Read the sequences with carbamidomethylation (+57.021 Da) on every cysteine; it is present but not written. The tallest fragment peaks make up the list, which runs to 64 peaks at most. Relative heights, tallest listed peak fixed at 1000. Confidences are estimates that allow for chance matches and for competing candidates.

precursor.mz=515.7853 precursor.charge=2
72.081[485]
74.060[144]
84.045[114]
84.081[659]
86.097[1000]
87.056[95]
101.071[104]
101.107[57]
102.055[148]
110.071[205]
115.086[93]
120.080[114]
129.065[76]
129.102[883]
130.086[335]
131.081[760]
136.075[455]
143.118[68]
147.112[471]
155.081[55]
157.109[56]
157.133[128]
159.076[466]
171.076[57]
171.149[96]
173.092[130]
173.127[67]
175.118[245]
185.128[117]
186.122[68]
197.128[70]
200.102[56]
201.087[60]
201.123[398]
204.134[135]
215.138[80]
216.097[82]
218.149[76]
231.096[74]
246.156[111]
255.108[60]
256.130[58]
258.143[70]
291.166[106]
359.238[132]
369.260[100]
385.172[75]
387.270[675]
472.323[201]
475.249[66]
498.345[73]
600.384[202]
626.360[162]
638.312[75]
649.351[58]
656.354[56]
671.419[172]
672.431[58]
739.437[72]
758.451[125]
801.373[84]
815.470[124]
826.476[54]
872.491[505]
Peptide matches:
1. SAGGSAQLLAR | 0.99
Mods: none
Chemical formula: C42H75N15O15
Error: -0.6 ppm
Matched intensity: 36%
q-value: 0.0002
Neutral mass: 1029.556 Da
Order not fixed by the main ion series: S1-A2
What each peak is:
m/z 84.05: imm Q-NH3
m/z 86.10: imm L/I
m/z 101.07: imm Q
m/z 131.08: a2
m/z 157.11: y1-H2O
m/z 159.08: b2
m/z 175.12: y1
m/z 216.10: b3
m/z 246.16: y2
m/z 255.11: b4-H2O
m/z 359.24: y3
m/z 472.32: y4
m/z 600.38: y5
m/z 671.42: y6
m/z 758.45: y7
m/z 815.47: y8
m/z 872.49: y9

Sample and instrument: Digest: trypsin. Measured on Q Exactive Plus (HCD).